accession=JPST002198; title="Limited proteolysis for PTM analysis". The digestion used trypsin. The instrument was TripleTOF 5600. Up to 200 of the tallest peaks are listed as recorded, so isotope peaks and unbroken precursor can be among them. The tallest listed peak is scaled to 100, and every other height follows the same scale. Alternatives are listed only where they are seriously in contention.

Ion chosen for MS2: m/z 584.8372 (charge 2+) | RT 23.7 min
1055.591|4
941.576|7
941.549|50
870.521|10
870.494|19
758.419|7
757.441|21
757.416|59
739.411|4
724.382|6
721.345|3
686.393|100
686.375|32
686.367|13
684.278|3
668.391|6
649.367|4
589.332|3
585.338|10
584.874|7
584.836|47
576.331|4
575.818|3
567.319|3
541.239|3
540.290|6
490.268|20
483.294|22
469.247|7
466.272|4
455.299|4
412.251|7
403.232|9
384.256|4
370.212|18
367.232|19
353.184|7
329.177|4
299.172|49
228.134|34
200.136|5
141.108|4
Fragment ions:
403.232,y4
490.268,y5 +S
589.332,y6 +V
686.375,y7 +P
757.416,y8 +A
870.494,y9 +L
941.549,y10 +A
1055.591,y11 +N
228.134,b2 +IN
299.172,b3 +A
412.251,b4 +L
483.294,b5 +A
329.177,y3-NH3
739.411,y8-H2O
370.212,y8-H2O++
466.272,b5-NH3
200.136,a2
455.299,a5
576.331,parent-NH3++
584.836,parent++
585.338,parent++ 13C
758.419,y8 13C
Plausible peptides:
#1 INALAPVSGQAK (prob. 0.99)
Modified residues: none; Elemental formula: C51H89N15O16; Monoisotopic mass: 1167.6612 Da; Share of listed intensity explained: 64%; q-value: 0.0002; Protein: 4-aminobutyrate aminotransferase PuuE (puuE, P50457); Residues: 92-103; Organism: Escherichia coli; Precursor neutral mass: 1167.660 Da; Residues whose order the peaks leave open: G9-K12